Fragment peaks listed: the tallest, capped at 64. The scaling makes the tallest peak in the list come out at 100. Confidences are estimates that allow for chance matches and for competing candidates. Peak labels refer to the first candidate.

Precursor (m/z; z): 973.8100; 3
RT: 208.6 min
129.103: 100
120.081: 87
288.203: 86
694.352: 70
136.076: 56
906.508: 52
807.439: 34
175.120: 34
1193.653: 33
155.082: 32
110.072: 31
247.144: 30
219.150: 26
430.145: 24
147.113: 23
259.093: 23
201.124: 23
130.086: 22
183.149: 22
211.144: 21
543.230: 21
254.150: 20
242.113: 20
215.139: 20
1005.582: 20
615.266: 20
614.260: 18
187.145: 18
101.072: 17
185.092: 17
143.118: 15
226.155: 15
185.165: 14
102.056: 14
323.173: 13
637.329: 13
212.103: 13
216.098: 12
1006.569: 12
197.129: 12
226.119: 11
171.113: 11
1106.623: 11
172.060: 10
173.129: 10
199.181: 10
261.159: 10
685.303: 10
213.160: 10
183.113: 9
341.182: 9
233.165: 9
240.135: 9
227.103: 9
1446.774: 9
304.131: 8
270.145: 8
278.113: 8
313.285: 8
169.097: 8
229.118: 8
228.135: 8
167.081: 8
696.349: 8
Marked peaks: 120.081 -> imm(F), 288.203 -> y2, 694.352 -> y6, 136.076 -> imm(Y), 906.508 -> y8, 807.439 -> y7, 175.120 -> y1, 1193.653 -> y11, 155.082 -> int PG, 247.144 -> b2, 219.150 -> a2, 201.124 -> int TV, 254.150 -> int PGV, 1005.582 -> y9, 101.072 -> imm(Q), 143.118 -> int LG-CO, 185.165 -> int VL-CO, 637.329 -> y5, 212.103 -> int NP, 216.098 -> int QS, 171.113 -> int LG, 1106.623 -> y10, 173.129 -> int TV-CO, 213.160 -> int VL, 183.113 -> int TV-H2O, 341.182 -> int PGVS, 304.131 -> int MTA, 229.118 -> int DL
Candidate peptides:
  FVMTAASC(cam)FQSQNPGVSTVVLGAYDLR as its M+1 isotope | 80%

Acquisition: The sample is from Homo sapiens. Sample details: material: peripheral blood mononuclear cells; treatment: inflammatory stimulation; extract: cytoplasmic protein fraction; method: Q Exactive, shotgun LC-MS/MS. Proteins were cut into peptides with trypsin. The method of fragmentation was HCD.